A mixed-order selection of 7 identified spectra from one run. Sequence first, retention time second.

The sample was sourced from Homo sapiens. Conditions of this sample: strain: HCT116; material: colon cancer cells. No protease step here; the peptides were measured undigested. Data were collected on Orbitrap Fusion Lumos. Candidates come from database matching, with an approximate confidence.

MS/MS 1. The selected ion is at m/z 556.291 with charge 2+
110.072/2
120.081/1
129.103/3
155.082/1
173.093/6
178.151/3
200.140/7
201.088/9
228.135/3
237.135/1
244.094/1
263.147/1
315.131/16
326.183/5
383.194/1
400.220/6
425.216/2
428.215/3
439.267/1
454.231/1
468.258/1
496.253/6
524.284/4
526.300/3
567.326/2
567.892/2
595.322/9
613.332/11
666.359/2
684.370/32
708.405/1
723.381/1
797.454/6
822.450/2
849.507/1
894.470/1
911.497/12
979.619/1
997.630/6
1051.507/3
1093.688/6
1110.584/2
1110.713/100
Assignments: imm(H) = 110.072, a2 = 173.093, internal NI-CO = 200.140, b2 = 201.088, internal NI = 228.135, internal HV = 237.135, internal EN = 244.094, b3 = 315.131, y3 = 326.183, a4 = 400.220, internal SSLH = 425.216, b4 = 428.215, y4 = 439.267, y5 = 526.300, y6-H2O = 595.322, y6 = 613.332, y7-H2O = 666.359, y7 = 684.370, y8 = 797.454, y9-NH3 = 894.470, y9 = 911.497
ID: AENIASSLHVA (99%)
Elution time: 52.5 minutes

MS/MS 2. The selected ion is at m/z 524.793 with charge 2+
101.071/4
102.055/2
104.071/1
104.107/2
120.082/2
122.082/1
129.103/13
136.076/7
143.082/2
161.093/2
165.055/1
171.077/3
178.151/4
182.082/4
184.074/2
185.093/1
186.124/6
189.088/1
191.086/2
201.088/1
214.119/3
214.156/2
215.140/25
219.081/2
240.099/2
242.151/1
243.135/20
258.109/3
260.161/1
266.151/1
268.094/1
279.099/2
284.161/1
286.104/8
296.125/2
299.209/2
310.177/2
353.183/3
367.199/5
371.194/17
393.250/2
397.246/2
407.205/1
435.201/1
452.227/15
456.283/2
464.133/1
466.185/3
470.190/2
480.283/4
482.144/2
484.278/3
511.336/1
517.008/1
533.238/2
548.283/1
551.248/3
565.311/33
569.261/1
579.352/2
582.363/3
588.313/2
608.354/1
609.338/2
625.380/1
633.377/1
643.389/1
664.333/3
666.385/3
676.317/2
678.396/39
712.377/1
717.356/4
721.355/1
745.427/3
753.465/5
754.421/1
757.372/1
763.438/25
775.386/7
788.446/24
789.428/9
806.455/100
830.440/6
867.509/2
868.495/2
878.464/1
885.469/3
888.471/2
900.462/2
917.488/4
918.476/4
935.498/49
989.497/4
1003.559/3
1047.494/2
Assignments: imm(Q) = 101.071, imm(E) = 102.055, imm(Y) = 136.076, y1 = 182.082, internal QI-CO = 214.156, a2 = 215.140, internal EQ-H2O = 240.099, internal QI = 242.151, b2 = 243.135, internal EQ = 258.109, y2-NH3 = 279.099, y2 = 296.125, b3-H2O = 353.183, b3 = 371.194, y3-NH3 = 435.201, y3 = 452.227, a4 = 456.283, b4 = 484.278, internal QIIR = 511.336, y4-NH3 = 548.283, y4 = 565.311, b5-H2O = 579.352, y5 = 678.396, b6 = 753.465, y6-NH3 = 789.428, y6 = 806.455, b7 = 867.509, y7-H2O = 917.488, y7-NH3 = 918.476, y7 = 935.498
ID: IEQIIRNY (99%)
Elution time: 49.3 minutes

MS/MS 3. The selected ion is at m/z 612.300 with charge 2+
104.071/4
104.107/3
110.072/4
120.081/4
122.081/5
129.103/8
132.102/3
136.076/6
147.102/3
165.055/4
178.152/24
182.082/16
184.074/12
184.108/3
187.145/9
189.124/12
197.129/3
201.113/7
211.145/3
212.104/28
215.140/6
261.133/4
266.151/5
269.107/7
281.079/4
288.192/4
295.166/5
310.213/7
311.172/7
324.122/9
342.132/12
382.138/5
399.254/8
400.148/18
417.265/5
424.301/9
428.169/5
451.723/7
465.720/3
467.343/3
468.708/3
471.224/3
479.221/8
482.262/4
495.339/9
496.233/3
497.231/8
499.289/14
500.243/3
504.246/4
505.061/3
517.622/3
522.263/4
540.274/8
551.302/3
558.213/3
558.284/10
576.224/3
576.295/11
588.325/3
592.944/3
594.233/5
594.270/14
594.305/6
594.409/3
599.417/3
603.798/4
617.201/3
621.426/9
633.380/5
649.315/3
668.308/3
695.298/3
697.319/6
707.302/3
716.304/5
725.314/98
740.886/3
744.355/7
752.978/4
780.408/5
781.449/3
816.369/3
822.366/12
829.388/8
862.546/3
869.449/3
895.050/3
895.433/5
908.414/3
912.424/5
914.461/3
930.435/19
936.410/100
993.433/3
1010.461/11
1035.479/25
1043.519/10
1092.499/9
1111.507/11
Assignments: imm(H) = 110.072, y1 = 132.102, y2 = 189.124, b2 = 269.107, y3 = 288.192, internal PNV = 311.172, b3-H2O = 382.138, b3 = 400.148, b8(2+) = 468.708, y5-NH3 = 482.262, y5 = 499.289, a6 = 697.319, b6-H2O = 707.302, b6 = 725.314, b7 = 822.366, a8 = 908.414, b8 = 936.410, b9 = 1035.479, b10 = 1092.499
ID: HMMPDLPNVGL (99%)
Probable co-eluting peptide: LTDDGNKWLY (2+), giving y1 = 182.082, b2 = 215.140, y2 = 295.166, b7 = 744.355, y6 = 780.408, y7 = 895.433, b8 = 930.435, y8 = 1010.461, b9 = 1043.519, y9 = 1111.507
Elution time: 76.0 minutes

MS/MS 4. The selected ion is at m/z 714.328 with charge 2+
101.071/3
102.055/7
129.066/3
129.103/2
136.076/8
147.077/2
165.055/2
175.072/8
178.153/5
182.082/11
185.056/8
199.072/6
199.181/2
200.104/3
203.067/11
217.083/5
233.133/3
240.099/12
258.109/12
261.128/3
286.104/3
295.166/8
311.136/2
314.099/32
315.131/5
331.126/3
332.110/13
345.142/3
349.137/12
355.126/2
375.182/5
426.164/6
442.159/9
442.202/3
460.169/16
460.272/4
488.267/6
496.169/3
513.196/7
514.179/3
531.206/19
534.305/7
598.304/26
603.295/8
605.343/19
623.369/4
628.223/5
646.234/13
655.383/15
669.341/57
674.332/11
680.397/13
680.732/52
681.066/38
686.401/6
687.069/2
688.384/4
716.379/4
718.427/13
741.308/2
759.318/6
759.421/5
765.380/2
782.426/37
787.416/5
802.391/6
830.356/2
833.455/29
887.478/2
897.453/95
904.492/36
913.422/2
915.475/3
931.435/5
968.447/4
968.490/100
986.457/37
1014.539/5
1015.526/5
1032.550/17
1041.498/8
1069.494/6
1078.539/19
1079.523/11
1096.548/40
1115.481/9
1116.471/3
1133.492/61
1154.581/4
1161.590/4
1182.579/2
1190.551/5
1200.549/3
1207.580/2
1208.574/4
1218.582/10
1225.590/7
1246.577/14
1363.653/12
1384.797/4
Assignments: imm(Q) = 101.071, imm(E) = 102.055, imm(Y) = 136.076, a2 = 175.072, y1 = 182.082, b2-H2O = 185.056, internal SE-H2O = 199.072, internal QA = 200.104, b2 = 203.067, internal SE = 217.083, internal M[Oxidation]L-CO = 233.133, internal EQ-H2O = 240.099, internal EQ = 258.109, internal M[Oxidation]L = 261.128, y2 = 295.166, b3-H2O = 314.099, internal QAD = 315.131, b3 = 332.110, internal SEQ = 345.142, internal ARM[Oxidation] = 375.182, b4-H2O = 442.159, y3 = 442.202, b4 = 460.169, internal IARM[Oxidation] = 488.267, b5-H2O = 513.196, b5-NH3 = 514.179, b5 = 531.206, y4-CH4SO = 534.305, y4 = 598.304, y5-CH4SO = 605.343, b6-H2O = 628.223, b6 = 646.234, y5 = 669.341, y6-CH4SO = 718.427, b7-H2O = 741.308, b7 = 759.318, y6 = 782.426, b8 = 830.356, y7-CH4SO = 833.455, y7 = 897.453, y8-CH4SO = 904.492, b9-H2O = 968.447, y8 = 968.490, b9 = 986.457, y9-CH4SO = 1032.550, b10-CH4SO = 1069.494, y9-H2O = 1078.539, y9-NH3 = 1079.523, y9 = 1096.548, b10-H2O = 1115.481, b10-NH3 = 1116.471, b10 = 1133.492, y10-CH4SO = 1161.590, b11-CH4SO = 1182.579, y10-H2O = 1207.580, y10-NH3 = 1208.574, a11 = 1218.582, y10 = 1225.590, b11 = 1246.577
ID: DSEQADIARM[Oxidation]LY (99%)
Elution time: 64.6 minutes

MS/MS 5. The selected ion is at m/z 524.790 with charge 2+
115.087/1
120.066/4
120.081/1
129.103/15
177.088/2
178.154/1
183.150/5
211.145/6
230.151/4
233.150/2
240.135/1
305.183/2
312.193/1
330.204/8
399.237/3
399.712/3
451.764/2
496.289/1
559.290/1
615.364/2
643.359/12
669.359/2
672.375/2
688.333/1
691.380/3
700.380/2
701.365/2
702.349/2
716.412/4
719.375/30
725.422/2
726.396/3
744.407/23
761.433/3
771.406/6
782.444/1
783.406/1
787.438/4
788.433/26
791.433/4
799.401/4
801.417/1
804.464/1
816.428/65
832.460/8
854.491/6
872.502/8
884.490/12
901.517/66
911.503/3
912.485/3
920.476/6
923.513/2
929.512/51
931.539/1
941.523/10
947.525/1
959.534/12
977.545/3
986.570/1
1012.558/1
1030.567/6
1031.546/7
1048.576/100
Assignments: y1 = 120.066, imm(F) = 120.081, a2 = 230.151, y2 = 233.150, b2-H2O = 240.135, y3-H2O = 312.193, y3 = 330.204, b7-H2O(2+) = 399.712, a6 = 691.380, b6-H2O = 701.365, b6-NH3 = 702.349, b6 = 719.375, a7 = 788.433, y7 = 791.433, b7-NH3 = 799.401, b7 = 816.428, a8 = 901.517, b8-H2O = 911.503, b8-NH3 = 912.485, y8 = 920.476, b8 = 929.512, precursor = 1048.576
ID: KEKEGFPIT (95%)
Probable co-eluting peptide: RELPFTKSA (2+), giving y2 = 177.088, y3 = 305.183, b3 = 399.237, b4 = 496.289, b5 = 643.359, b6 = 744.407, b7 = 872.502, b8 = 959.534
Elution time: 36.8 minutes

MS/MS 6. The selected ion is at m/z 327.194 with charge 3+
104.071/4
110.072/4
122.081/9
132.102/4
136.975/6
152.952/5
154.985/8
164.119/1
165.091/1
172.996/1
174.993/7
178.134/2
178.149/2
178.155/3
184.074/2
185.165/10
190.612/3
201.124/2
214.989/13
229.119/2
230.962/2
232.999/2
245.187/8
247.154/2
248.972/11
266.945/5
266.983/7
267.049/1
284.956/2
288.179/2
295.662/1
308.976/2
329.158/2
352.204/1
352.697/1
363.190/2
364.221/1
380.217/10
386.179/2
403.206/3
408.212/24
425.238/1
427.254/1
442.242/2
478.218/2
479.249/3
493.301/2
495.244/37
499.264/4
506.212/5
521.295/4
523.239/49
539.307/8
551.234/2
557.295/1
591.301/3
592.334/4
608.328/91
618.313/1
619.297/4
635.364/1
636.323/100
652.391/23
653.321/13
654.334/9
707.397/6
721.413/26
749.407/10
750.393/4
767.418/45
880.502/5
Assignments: imm(H) = 110.072, y1 = 132.102, a2 = 185.165, y2 = 245.187, y6-NH3 = 635.364, y6 = 652.391, y7-H2O = 749.407, y7-NH3 = 750.393, y7 = 767.418, y8 = 880.502
ID: VLDGRGHLL (99%)
Elution time: 43.3 minutes

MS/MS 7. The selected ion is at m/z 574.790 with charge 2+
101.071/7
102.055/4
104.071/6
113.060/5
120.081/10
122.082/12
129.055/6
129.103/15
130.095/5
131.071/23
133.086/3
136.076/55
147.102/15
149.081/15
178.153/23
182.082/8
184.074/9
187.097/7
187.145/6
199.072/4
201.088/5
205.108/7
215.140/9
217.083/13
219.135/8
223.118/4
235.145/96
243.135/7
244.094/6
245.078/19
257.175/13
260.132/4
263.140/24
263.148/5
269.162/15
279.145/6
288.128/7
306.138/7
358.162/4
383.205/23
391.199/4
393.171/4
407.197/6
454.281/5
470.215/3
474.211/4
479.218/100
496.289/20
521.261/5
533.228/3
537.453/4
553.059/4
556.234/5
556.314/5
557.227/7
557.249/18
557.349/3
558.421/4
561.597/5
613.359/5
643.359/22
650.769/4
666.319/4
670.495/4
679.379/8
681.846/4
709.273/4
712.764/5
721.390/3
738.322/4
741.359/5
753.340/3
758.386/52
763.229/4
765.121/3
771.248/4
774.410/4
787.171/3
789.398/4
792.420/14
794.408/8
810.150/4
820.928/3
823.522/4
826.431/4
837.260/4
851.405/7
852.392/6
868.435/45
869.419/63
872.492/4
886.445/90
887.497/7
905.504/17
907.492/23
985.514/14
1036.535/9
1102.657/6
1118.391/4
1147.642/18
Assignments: imm(Q) = 101.071, imm(F) = 120.081, imm(Y) = 136.076, a2 = 235.145, internal QD = 244.094, b2 = 263.140, y2 = 269.162, y3 = 383.205, b3 = 391.199, y4 = 496.289, y5 = 643.359, y6-NH3 = 741.359, y6 = 758.386, y7-H2O = 868.435, y7-NH3 = 869.419, y7 = 886.445, y8 = 985.514
ID: YVQDFLNHL (99%)
Probable co-eluting peptide: LELDIREVY (2+), giving y1 = 182.082, b2 = 243.135, y5 = 679.379, y6 = 794.408, y7 = 907.492, y8 = 1036.535
Elution time: 73.2 minutes